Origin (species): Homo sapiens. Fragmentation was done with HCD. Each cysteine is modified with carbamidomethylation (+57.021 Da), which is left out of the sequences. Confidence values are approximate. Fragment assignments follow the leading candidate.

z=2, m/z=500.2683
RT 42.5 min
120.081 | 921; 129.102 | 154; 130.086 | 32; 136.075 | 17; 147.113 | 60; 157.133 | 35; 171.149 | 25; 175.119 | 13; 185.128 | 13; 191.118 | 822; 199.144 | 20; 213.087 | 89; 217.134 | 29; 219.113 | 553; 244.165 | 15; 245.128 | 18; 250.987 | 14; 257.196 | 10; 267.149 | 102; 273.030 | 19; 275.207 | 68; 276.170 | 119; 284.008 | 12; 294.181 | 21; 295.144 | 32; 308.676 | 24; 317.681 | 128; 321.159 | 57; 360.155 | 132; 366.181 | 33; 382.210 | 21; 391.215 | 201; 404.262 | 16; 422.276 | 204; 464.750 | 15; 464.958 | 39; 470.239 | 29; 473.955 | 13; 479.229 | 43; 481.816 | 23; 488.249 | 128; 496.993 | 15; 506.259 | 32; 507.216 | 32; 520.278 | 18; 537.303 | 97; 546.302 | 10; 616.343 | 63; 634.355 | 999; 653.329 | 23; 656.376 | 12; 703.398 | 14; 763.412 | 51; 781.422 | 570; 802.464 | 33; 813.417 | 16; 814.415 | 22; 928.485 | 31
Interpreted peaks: 147.113 -> y1 +K | 275.207 -> y2 +K | 422.276 -> y3 +F | 537.303 -> y4 +D | 634.355 -> y5 +P | 317.681 -> y5++ | 781.422 -> y6 +F | 391.215 -> y6++ | 928.485 -> y7 +F | 464.750 -> y7++ | 219.113 -> b2 +AF | 366.181 -> b3 +F | 129.102 -> y1-H2O | 130.086 -> y1-NH3 | 257.196 -> y2-H2O | 404.262 -> y3-H2O | 520.278 -> y4-NH3 | 616.343 -> y5-H2O | 308.676 -> y5-H2O++ | 763.412 -> y6-H2O | 382.210 -> y6-H2O++ | 191.118 -> a2 | 213.087 -> int. PD | 217.134 -> int. FP-CO | 245.128 -> int. FP | 267.149 -> int. FF-CO | 276.170 -> int. FK | 295.144 -> int. FF | 360.155 -> int. FPD | 488.249 -> int. PDFK | 120.081 -> imm(F)
Peptide: AFFPDFKK
ID confidence: very strong
Monoisotopic mass: 998.5226 Da; Intensity explained: 90%; Cleavages seen: 7 of 7; Protein: Thioredoxin domain-containing protein 3 (NME8, Q8N427); Protein positions: 302-309; Species: Homo sapiens; Residues whose order the peaks leave open: none